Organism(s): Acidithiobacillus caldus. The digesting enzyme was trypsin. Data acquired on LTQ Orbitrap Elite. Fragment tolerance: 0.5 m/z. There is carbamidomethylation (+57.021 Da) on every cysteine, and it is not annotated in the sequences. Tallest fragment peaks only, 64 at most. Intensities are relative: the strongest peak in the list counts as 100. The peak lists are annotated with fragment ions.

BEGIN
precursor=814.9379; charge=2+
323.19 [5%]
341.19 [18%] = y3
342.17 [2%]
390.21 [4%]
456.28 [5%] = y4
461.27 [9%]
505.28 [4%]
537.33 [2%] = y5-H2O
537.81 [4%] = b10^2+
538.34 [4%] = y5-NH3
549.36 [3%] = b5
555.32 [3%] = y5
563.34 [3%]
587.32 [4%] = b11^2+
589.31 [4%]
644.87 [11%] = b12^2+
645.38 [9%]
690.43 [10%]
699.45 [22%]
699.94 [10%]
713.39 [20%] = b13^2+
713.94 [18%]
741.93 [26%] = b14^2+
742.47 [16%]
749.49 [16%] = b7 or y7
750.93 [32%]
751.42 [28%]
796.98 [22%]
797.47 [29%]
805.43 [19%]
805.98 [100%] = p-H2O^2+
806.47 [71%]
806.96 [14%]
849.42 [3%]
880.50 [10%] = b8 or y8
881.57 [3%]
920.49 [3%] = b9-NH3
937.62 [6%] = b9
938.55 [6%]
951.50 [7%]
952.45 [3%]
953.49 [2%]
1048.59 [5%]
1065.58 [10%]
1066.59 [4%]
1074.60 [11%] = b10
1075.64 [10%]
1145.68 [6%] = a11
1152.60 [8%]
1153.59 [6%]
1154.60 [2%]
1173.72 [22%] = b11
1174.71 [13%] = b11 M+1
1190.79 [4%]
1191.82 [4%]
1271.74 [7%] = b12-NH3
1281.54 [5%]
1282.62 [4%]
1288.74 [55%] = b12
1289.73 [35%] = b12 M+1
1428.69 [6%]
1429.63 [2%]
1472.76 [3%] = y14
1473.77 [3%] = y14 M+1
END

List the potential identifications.
RPPVVTVMGHVDHGK
P(correct): 98%

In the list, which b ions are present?
b5, b9, b10, b11, b12, b13 and b14.

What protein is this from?
Translation initiation factor IF-2 (infB, A0A1E7YJR0), residues 388 to 402.

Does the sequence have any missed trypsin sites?
No site was missed.

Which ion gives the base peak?
Identity of m/z 805.98: p-H2O^2+ - the whole peptide after loss of water.